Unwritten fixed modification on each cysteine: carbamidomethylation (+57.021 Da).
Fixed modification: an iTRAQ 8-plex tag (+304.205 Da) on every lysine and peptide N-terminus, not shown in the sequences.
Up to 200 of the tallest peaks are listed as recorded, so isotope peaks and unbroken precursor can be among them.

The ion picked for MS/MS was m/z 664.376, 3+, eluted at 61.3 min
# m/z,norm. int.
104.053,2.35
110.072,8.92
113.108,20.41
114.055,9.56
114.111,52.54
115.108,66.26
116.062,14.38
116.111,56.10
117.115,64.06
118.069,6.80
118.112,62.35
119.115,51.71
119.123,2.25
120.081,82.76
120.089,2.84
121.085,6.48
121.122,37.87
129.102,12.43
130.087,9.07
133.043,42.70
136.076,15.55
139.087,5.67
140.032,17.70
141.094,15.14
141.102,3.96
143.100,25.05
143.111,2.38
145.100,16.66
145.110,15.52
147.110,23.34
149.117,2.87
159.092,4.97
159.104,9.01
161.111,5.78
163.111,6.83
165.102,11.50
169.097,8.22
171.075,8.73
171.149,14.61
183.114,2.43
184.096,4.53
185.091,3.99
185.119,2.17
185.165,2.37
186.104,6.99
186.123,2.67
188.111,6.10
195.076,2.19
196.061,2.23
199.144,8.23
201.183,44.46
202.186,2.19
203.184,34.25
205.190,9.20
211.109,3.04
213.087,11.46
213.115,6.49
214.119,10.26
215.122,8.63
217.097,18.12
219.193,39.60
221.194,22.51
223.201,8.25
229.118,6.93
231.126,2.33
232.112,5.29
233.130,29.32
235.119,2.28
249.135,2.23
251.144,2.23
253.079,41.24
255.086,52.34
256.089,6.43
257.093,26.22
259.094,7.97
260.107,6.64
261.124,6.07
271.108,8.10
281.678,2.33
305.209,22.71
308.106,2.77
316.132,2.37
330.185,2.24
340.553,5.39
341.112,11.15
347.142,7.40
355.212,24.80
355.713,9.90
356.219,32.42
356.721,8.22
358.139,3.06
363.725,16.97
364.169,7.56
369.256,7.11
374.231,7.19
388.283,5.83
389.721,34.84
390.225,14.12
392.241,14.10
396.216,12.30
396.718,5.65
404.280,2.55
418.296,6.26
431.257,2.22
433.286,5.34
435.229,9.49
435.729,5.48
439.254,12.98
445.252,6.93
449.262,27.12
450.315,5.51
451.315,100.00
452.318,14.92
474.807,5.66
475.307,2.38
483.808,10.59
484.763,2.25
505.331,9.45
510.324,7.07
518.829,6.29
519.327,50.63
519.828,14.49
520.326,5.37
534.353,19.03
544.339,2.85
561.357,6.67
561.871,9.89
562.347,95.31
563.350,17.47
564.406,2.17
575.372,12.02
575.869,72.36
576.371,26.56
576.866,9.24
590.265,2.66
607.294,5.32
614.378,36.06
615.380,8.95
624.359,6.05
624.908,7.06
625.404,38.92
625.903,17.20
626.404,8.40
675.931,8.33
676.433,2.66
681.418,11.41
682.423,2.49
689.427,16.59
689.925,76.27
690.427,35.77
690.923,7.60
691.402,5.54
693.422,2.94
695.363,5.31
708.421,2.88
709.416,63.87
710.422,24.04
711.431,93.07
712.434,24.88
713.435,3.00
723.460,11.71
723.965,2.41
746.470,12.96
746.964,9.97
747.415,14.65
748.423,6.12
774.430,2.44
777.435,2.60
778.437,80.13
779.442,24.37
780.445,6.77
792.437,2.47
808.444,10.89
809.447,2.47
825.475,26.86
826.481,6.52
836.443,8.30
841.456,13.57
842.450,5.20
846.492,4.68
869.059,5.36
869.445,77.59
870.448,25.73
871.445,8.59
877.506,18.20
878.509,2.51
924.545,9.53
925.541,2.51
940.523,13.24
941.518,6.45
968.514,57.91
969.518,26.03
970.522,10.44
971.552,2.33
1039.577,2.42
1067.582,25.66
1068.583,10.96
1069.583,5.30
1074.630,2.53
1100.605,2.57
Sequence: SGLFCVVVNPYK (99%)
PTMs: only the fixed ones; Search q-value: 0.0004; Source protein: Myosin-11 (MYH11, P35749); Position in protein: 118-129; Species: Homo sapiens; Measured neutral mass: 1990.106 Da
Ions assigned: 451.315 y1 | 562.347 b3 | 711.431 y3 | 869.445 b5 | 115.108 reporter | 117.115 reporter | 709.416 b4 | 118.112 reporter | 968.514 b6 | 116.111 reporter | 114.111 reporter | 119.115 reporter | 133.043 imm. C(cam) | 121.122 reporter | 614.378 y2 | 356.219 y3^2 | 449.262 b2 | 825.475 y4 | 969.518 b6 iso1 | 870.448 b5 iso1 | 1067.582 b7 | 712.434 y3 iso1 | 710.422 b4 iso1 | 305.209 tag ion | 113.108 reporter | 534.353 a3 | 563.350 b3 iso1 | 136.076 imm. Y | 452.318 y1 iso1 | 392.241 b1 | 841.456 a5 | 940.523 a6 | 681.418 a4 | 1068.583 b7 iso1 | 808.444 y4-NH3 | 970.522 b6 iso2 | 924.545 y5 | 615.380 y2 iso1 | 871.445 b5 iso2 | 356.721 y3^2 iso1 | 826.481 y4 iso1 | 941.518 a6 iso1 | 691.402 b4-H2O | 1069.583 b7 iso2 | 713.435 y3 iso2 | 693.422 y3-H2O | 544.339 b3-H2O | 925.541 y5 iso1 | 682.423 a4 iso1 | 809.447 y4-NH3 iso1 | 431.257 b2-H2O

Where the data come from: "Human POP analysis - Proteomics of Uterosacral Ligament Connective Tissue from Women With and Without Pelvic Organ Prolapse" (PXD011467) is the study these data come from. The material is from Homo sapiens. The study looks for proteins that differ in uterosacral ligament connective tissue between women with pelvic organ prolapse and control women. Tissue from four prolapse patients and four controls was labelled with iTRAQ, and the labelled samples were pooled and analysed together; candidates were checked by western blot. The proteins had been digested by trypsin. Analysis was carried out on Q Exactive.